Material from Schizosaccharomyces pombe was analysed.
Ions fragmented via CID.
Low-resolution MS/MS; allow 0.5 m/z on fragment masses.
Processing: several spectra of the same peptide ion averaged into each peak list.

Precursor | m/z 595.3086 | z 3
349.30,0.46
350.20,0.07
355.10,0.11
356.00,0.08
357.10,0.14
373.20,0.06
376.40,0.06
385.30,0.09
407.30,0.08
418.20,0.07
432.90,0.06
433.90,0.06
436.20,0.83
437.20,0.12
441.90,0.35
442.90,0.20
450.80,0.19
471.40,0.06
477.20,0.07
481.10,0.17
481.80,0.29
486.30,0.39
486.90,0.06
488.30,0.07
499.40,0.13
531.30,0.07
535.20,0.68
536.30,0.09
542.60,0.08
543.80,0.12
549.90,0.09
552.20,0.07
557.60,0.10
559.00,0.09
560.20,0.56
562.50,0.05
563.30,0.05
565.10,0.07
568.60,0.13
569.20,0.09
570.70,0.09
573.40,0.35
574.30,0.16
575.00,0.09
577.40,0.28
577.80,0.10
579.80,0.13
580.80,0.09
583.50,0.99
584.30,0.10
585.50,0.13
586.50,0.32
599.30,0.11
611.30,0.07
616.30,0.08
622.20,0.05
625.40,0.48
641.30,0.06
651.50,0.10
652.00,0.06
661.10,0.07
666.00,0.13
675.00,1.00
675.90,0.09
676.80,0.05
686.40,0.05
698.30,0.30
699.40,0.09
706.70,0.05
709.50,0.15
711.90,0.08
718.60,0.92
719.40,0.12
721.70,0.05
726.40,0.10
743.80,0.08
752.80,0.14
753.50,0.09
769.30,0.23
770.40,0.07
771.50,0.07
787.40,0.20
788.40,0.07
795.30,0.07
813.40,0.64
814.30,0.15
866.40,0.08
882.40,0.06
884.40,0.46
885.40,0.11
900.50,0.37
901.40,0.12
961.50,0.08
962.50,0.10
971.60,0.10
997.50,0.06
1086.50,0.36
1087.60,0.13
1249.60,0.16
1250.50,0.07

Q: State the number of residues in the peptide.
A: A total of 16 residues.

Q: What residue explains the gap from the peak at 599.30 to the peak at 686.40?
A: It works out to 87.10, which fits serine (S) (residue mass 87.03).

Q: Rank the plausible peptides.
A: IPFIQSTLADYVSSDK [0.99]

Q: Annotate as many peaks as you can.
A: {"y3": 349.30, "y3 isotope": 350.20, "y7++": 407.30, "y4-H2O": 418.20, "y4": 436.20, "y4 isotope": 437.20, "b8-H2O++": 441.90, "b8++": 450.80, "b4": 471.40, "b9++": 486.30, "y9++": 499.40, "y5": 535.20, "y5 isotope": 536.30, "b10++": 543.80, "y10++": 549.90, "b5": 599.30, "b11-H2O++": 616.30, "b11++": 625.40, "b12-H2O++": 666.00, "b12++": 675.00, "b6": 686.40, "y6": 698.30, "y6 isotope": 699.40, "b13-H2O++": 709.50, "b13++": 718.60, "b7 or y14++": 787.40, "y7-H2O": 795.30, "y7": 813.40, "y7 isotope": 814.30, "y8-H2O": 866.40, "y8": 884.40, "y8 isotope": 885.40, "b8": 900.50, "b8 isotope": 901.40, "b9": 971.60, "y9": 997.50, "b10": 1086.50, "b10 isotope": 1087.60, "b11": 1249.60, "b11 isotope": 1250.50}

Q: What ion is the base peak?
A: The ion b12++ gives the peak at m/z 675.00; it corresponds to the first 12 residues (IPFIQSTLADYV), charge 2+.

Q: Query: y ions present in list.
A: y3, y4, y5, y6, y7, y8, y9 and y10.